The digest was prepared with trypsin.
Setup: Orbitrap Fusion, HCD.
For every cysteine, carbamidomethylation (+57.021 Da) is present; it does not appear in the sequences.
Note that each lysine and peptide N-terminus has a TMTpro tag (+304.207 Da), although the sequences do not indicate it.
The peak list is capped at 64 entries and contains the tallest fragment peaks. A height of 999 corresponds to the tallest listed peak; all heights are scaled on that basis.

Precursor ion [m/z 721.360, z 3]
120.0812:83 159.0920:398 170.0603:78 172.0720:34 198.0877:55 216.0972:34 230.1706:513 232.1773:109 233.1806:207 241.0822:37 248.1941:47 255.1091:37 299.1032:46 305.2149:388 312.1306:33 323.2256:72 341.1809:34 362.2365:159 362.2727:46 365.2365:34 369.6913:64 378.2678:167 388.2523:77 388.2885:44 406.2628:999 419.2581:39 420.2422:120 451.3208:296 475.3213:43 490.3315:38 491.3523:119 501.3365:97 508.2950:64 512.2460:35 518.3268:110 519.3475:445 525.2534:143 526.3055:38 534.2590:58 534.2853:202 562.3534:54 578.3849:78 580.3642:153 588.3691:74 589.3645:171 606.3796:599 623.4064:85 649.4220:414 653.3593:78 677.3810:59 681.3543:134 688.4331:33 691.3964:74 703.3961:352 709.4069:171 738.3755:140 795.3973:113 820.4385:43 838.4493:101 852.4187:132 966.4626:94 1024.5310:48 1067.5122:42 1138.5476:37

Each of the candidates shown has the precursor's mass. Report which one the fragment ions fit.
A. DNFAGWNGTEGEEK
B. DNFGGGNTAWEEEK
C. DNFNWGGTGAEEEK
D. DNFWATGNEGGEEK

Option B: DNFGGGNTAWEEEK. Matched b and y ions by option: 6 for A, 14 for B, 8 for C and 6 for D.

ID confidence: very high, 99%
Peak annotations: imm(F) at 120.0812 | imm(W) at 159.0920 | internal-GGG at 172.0720 | whole tag at 305.2149 | b1 at 420.2422 | y1 at 451.3208 | b2 at 534.2853 | y2-H2O at 562.3534 | y2 at 580.3642 | a3 at 653.3593 | b3 at 681.3543 | y3-H2O at 691.3964 | y3 at 709.4069 | b4 at 738.3755 | b5 at 795.3973 | y4-H2O at 820.4385 | y4 at 838.4493 | b6 at 852.4187 | b7 at 966.4626 | y5 at 1024.5310 | b8 at 1067.5122 | b9 at 1138.5476